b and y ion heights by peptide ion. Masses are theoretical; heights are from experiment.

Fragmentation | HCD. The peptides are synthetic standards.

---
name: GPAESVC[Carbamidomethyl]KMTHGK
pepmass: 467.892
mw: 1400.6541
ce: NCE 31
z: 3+
masses: [147.113, 155.081, 204.134, 226.119, 341.193, 431.207, 442.241, 480.741, 524.257, 573.281, 588.779, 624.297, 701.376, 861.407, 960.475, 1047.507]
heights: [23.0, 35.0, 18.0, 13.0, 8.0, 15.0, 13.0, 8.0, 32.0, 18.0, 27.0, 100.0, 11.0, 16.0, 4.0, 6.0]
annotation: ["y1", "b2", "y2", "b3", "y3", "y7(2+)", "y4", "y8(2+)", "y9(2+)", "y5", "y10(2+)", "y11(2+)", "y6", "y7", "y8", "y9"]

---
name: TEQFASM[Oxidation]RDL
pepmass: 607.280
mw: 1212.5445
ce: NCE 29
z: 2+
masses: [132.102, 231.098, 247.129, 354.671, 359.156, 403.230, 428.205, 506.225, 541.732, 550.265, 577.262, 637.297, 708.334, 855.403]
heights: [3.2, 16.1, 3.2, 3.2, 17.7, 11.3, 9.7, 11.3, 4.8, 17.7, 6.5, 75.8, 100.0, 95.2]
annotation: ["y1", "b2", "y2", "y6(2+)", "b3", "y3", "y7(2+)", "b4", "b9(2+)", "y4", "b5", "y5", "y6", "y7"]

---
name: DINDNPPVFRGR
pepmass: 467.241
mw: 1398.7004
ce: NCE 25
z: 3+
masses: [229.118, 343.161, 366.219, 414.746, 471.767, 529.281, 586.302]
heights: [8.0, 1.0, 2.0, 22.0, 23.0, 15.0, 100.0]
annotation: ["b2", "b3", "y6(2+)", "y7(2+)", "y8(2+)", "y9(2+)", "y10(2+)"]

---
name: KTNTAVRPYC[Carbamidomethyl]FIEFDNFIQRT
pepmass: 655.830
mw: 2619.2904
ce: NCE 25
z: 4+
masses: [120.066, 259.158, 276.167, 332.692, 389.714, 397.869, 404.225, 516.278, 517.309, 596.301, 641.825, 664.378, 669.835, 702.003, 702.347, 726.377, 778.421, 790.898, 797.723, 834.418, 864.432, 893.448, 921.946, 978.967, 1052.501, 1169.559]
heights: [19.4, 9.7, 19.4, 6.5, 6.5, 3.2, 87.1, 6.5, 90.3, 32.3, 16.1, 29.0, 67.7, 9.7, 9.7, 61.3, 19.4, 100.0, 6.5, 9.7, 25.8, 9.7, 51.6, 70.9, 16.1, 6.5]
annotation: ["y1", "y4(2+)", "y2", "y5(2+)", "y6(2+)", "b10(3+)", "y3", "b5", "y4", "b10(2+)", "y10(2+)", "y5", "b11(2+)", "b17(3+)", "y16(3+)", "b12(2+)", "y6", "b13(2+)", "y19(3+)", "b20(3+)", "b14(2+)", "y7", "b15(2+)", "b16(2+)", "b17(2+)", "y9"]

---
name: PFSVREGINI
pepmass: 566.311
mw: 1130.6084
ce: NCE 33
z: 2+
masses: [132.102, 245.128, 246.145, 332.160, 359.229, 387.201, 443.743, 444.251, 500.764, 587.330, 701.394, 716.373, 773.394, 800.462, 886.478, 887.495, 1000.521, 1034.563]
heights: [12.0, 20.0, 11.0, 5.0, 3.0, 5.0, 3.0, 3.0, 8.0, 3.0, 7.0, 1.0, 14.0, 9.0, 21.0, 100.0, 13.0, 52.0]
annotation: ["y1", "b2", "y2", "b3", "y3", "b7(2+)", "b8(2+)", "y8(2+)", "b9(2+)", "b5", "y6", "b6", "b7", "y7", "b8", "y8", "b9", "y9"]

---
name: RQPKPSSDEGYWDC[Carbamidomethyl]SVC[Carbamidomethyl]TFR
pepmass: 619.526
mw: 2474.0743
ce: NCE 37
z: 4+
masses: [175.119, 285.167, 292.136, 322.187, 382.220, 423.235, 448.733, 510.315, 513.254, 541.765, 583.266, 623.297, 682.334, 716.336, 769.366, 773.850, 896.458, 929.397, 1025.501, 1044.424, 1082.522, 1245.586]
heights: [33.0, 30.7, 6.8, 12.5, 3.4, 21.6, 12.5, 21.6, 4.5, 30.7, 100.0, 46.6, 42.0, 12.5, 51.1, 17.0, 12.5, 25.0, 4.5, 14.8, 11.4, 8.0]
annotation: ["y1", "b2", "y4(2+)", "y2", "b3", "y3", "b8(2+)", "b4", "b9(2+)", "b10(2+)", "y4", "b11(2+)", "y5", "b12(2+)", "y6", "b13(2+)", "b8", "y7", "b9", "y8", "b10", "b11"]

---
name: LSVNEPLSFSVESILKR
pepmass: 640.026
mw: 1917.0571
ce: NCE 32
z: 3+
masses: [175.119, 201.123, 303.214, 308.711, 373.232, 414.235, 416.298, 466.282, 529.382, 539.816, 543.277, 583.332, 616.414, 639.874, 688.401, 745.457, 752.922, 753.414, 809.944, 844.525, 859.478, 902.994, 931.557, 1078.625, 1165.658, 1278.742, 1375.794]
heights: [7.0, 16.0, 3.0, 1.0, 1.0, 2.0, 4.0, 3.0, 3.0, 4.0, 3.0, 13.0, 11.0, 7.0, 100.0, 17.0, 10.0, 7.0, 25.0, 10.0, 12.0, 15.0, 23.0, 15.0, 23.0, 6.0, 17.0]
annotation: ["y1", "b2", "y2", "y5(2+)", "y6(2+)", "b4", "y3", "y8(2+)", "y4", "y9(2+)", "b5", "y10(2+)", "y5", "y11(2+)", "y12(2+)", "y6", "y13(2+)", "b7", "y14(2+)", "y7", "y15(2+)", "y16(2+)", "y8", "y9", "y10", "y11", "y12"]

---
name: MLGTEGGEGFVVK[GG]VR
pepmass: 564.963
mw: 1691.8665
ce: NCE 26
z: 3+
masses: [175.119, 245.132, 274.187, 302.153, 308.200, 357.735, 459.780, 516.325, 581.322, 615.394, 645.844, 696.367, 714.462, 724.878, 775.329, 781.420, 832.351, 861.531, 918.552, 979.419, 1047.595, 1078.487, 1104.616, 1161.637]
heights: [11.0, 27.0, 21.0, 3.0, 17.0, 16.0, 4.0, 52.0, 11.0, 98.0, 19.0, 9.0, 54.0, 100.0, 5.0, 36.0, 27.0, 10.0, 21.0, 19.0, 4.0, 8.0, 6.0, 8.0]
annotation: ["y1", "b2", "y2", "b3", "y4(2+)", "y5(2+)", "y7(2+)", "y3", "y10(2+)", "y4", "y11(2+)", "y12(2+)", "y5", "y13(2+)", "b8", "y14(2+)", "b9", "y6", "y7", "b10", "y8", "b11", "y9", "y10"]

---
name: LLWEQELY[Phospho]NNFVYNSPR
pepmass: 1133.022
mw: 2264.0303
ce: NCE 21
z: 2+
masses: [272.172, 359.204, 413.255, 473.247, 542.297, 636.310, 670.356, 735.378, 799.398, 862.377, 882.447, 912.483, 926.899, 996.490, 1019.938, 1110.533, 1155.512, 1269.555, 1353.562, 1383.598, 1466.646, 1530.667, 1595.689, 1629.735, 1792.798]
heights: [22.0, 42.0, 10.0, 38.0, 16.0, 100.0, 19.0, 34.0, 26.0, 5.0, 23.0, 23.0, 16.0, 24.0, 81.0, 28.0, 22.0, 4.0, 29.0, 9.0, 25.0, 24.0, 13.0, 31.0, 9.0]
annotation: ["y2", "y3", "b3", "y4", "b4", "y5", "b5", "y6", "b6", "y13(2+)", "y7", "b7", "y14(2+)", "y8", "y15(2+)", "y9", "b8", "b9", "y10", "b10", "y11", "b11", "y12", "b12", "b13"]

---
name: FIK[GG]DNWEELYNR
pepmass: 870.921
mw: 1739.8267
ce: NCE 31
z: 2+
masses: [175.119, 261.160, 289.162, 452.225, 503.298, 565.309, 618.325, 694.352, 740.844, 797.386, 823.394, 918.447, 1009.474, 1123.517, 1238.544, 1289.616, 1480.682]
heights: [11.0, 12.0, 21.0, 36.0, 33.0, 28.0, 6.0, 32.0, 62.0, 14.0, 57.0, 6.0, 39.0, 49.0, 100.0, 3.0, 37.0]
annotation: ["y1", "b2", "y2", "y3", "b3", "y4", "b4", "y5", "y10(2+)", "y11(2+)", "y6", "b6", "y7", "y8", "y9", "b9", "y10"]